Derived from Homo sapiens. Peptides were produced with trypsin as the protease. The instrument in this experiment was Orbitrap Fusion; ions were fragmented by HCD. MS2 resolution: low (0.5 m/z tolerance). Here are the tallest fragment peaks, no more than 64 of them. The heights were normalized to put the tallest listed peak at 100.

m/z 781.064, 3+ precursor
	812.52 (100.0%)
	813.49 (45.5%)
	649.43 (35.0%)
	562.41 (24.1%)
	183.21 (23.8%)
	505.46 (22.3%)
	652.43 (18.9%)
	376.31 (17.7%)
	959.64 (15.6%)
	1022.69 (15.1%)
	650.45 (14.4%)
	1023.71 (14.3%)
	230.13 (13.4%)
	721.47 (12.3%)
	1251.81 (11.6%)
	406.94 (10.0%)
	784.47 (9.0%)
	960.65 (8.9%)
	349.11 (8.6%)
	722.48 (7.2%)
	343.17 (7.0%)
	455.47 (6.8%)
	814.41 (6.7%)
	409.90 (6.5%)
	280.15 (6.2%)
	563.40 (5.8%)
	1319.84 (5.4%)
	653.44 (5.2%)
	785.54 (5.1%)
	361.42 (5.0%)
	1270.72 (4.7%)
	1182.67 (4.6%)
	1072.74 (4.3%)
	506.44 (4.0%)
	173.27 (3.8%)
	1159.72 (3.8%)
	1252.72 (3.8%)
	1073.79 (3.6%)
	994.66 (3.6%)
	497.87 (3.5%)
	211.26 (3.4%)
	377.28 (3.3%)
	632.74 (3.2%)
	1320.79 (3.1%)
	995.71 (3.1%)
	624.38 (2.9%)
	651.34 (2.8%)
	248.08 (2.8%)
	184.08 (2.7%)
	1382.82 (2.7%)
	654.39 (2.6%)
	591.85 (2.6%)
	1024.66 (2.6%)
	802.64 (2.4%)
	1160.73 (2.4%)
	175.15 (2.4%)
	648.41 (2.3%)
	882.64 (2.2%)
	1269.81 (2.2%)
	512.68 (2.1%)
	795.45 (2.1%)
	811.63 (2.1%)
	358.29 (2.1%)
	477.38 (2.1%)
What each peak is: 376.31: y1 +K[TMT6plex]; 505.46: y2 +E; 562.41: y3 +G; 649.43: y4 +S; 959.64: y6 +FY; 1072.74: y7 +L; 1159.72: y8 +S; 1319.84: y9 +C[Carbamidomethyl]; 358.29: b2 +[TMT6plex]-AG; 652.43: b4 +FF; 1022.69: b7 +C[Carbamidomethyl]PI; 1182.67: b8 +C[Carbamidomethyl]; 591.85: b8^2+; 1269.81: b9 +S; 1382.82: b10 +L; 477.38: a3; 784.47: a5; 994.66: a7; 406.94: y5^2+ or b5^2+; 812.52: y5 or b5; 377.28: y1 13C; 506.44: y2 13C; 563.40: y3 13C; 650.45: y4 13C; 653.44: b4 13C; 960.65: y6 13C; 1073.79: y7 13C; 1160.73: y8 13C; 1320.79: y9 13C
Peptide: [TMT6plex]-AGFFC[Carbamidomethyl]PIC[Carbamidomethyl]SLFYSGEK[TMT6plex], confident
Modifications: a TMT 6/10/11-plex tag on the N-terminus, carbamidomethylation on C5, carbamidomethylation on C8 and a TMT 6/10/11-plex tag on K16
Formula: C103[13C]8H163N21[15N]2O28S2
Matched intensity: 60%
Taxon: Homo sapiens
Observed mass: 2340.170 Da
Stretches of unproven order: A1-G2, C5-I7, F11-Y12